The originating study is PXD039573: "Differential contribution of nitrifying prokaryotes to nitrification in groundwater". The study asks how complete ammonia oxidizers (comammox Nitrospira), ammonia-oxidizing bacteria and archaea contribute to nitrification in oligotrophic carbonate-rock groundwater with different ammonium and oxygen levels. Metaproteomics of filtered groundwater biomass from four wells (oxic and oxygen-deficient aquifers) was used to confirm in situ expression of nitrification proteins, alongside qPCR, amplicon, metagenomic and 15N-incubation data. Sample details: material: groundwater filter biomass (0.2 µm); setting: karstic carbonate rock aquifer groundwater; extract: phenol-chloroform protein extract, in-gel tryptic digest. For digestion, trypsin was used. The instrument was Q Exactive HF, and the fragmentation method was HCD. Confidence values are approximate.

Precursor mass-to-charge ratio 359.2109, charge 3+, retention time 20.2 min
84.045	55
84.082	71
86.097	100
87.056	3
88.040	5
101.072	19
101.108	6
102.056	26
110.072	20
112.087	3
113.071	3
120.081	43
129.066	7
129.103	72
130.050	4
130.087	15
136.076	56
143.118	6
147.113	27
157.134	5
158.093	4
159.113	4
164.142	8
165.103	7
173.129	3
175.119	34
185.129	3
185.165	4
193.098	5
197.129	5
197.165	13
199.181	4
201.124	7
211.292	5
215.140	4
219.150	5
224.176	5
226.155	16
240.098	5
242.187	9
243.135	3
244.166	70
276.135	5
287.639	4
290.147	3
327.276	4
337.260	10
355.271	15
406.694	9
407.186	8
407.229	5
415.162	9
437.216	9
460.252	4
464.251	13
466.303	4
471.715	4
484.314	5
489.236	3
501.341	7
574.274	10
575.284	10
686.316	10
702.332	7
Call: KLIEQGYPK (very high, 99%)
Modified residues: none | Elemental formula: C50H82N12O14 | Theoretical neutral mass: 1074.6073 Da | Error: +3.3 ppm | Share of listed intensity explained: 66% | Bond coverage: 7 of 8 | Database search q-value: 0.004 | Order taken from the database: K1-L2
Identified fragments: 84.045 immonium E-H2O; 84.082 immonium K-NH3; 86.097 immonium L/I; 101.072 immonium Q; 101.108 a1; 102.056 immonium E; 129.103 y1-H2O; 130.087 y1-NH3; 136.076 immonium Y; 147.113 y1; 224.176 b2-H2O; 226.155 y2-H2O; 242.187 b2; 244.166 y2; 327.276 a3; 337.260 b3-H2O; 355.271 b3; 407.229 y3; 464.251 y4; 466.303 b4-H2O; 484.314 b4; 575.284 y5-NH3